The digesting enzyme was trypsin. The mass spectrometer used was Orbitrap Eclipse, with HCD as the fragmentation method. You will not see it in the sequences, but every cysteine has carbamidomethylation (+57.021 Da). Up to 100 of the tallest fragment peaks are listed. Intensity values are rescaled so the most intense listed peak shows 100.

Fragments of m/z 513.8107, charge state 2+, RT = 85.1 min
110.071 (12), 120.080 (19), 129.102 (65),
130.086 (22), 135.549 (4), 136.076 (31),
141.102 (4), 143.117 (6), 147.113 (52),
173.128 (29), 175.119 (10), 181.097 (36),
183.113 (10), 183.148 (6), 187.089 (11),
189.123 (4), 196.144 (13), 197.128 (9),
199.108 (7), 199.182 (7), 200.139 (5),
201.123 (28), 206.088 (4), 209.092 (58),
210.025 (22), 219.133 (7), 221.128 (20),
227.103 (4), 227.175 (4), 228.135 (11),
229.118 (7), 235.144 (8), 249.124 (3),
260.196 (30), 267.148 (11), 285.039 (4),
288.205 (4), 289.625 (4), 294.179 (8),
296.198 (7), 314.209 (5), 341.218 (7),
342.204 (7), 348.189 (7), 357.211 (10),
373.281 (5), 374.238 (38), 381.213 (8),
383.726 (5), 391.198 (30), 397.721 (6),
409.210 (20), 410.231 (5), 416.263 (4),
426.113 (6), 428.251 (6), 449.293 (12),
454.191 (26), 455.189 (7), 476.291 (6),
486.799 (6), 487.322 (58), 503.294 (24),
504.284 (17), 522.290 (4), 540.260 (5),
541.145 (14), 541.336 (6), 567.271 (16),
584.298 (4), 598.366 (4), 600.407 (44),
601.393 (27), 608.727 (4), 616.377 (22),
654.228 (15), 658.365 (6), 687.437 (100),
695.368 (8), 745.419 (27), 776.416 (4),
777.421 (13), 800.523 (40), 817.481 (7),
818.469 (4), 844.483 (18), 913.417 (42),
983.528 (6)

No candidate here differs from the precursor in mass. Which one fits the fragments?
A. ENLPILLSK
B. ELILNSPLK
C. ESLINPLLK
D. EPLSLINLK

Final answer: D, EPLSLINLK. b and y ions with a match: 2 for A, 3 for B, 4 for C and 9 for D.

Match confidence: secure
Labelled peaks: 147.113 [y1], 260.196 [y2], 374.238 [y3], 487.322 [y4], 600.407 [y5], 687.437 [y6], 800.523 [y7], 449.293 [y8^2+], 227.103 [b2], 129.102 [y1-H2O], 130.086 [y1-NH3], 357.211 [y3-NH3], 209.092 [b2-H2O], 409.210 [b4-H2O], 522.290 [b5-H2O], 199.108 [a2], 296.198 [int. LSL-H2O], 314.209 [int. LSL], 341.218 [int. LIN], 428.251 [int. SLIN]